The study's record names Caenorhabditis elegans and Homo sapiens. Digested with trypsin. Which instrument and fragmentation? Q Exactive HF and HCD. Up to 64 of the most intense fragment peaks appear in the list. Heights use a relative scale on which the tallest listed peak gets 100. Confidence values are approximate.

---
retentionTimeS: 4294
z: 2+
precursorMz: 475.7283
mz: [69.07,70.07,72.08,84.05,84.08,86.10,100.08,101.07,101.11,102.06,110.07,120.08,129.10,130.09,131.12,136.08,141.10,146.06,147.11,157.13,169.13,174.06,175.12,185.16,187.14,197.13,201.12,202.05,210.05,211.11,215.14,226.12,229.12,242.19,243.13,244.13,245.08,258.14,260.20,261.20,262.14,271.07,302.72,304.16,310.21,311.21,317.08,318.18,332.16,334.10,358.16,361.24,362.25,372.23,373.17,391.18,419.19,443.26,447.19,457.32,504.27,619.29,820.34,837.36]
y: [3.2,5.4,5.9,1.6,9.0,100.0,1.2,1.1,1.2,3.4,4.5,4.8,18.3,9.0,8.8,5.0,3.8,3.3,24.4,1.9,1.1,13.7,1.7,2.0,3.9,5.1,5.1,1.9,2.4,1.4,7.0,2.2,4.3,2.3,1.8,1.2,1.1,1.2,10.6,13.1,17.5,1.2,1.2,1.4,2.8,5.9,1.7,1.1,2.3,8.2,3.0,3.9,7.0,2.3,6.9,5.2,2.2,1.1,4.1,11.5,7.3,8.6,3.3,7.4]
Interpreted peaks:
y1 147.11
y2 262.14
y3 391.18
y4 504.27
y5 619.29
y6 837.36
b2 332.16
b3 447.19
y1-18 129.10
y1-17 130.09
y2-18 244.13
y3-18 373.17
y6-17 820.34
a2 304.16
a3 419.19
internal DL-28 201.12
internal LE-28 215.14
internal DL 229.12
internal LE 243.13
internal ED 245.08
internal W[+31.9898]D 334.10
internal DLE 358.16
Imm-E-18 84.05
Imm-K-17 84.08
Imm-L/I 86.10
Imm-K 101.11
Imm-E 102.06
Rank 1: IW[+31.9898]DLEDK (80%); else LW[+31.9898]DLEDK (10%)
These differ only by I and L, which have the same mass.
Precursor neutral mass: 949.442 Da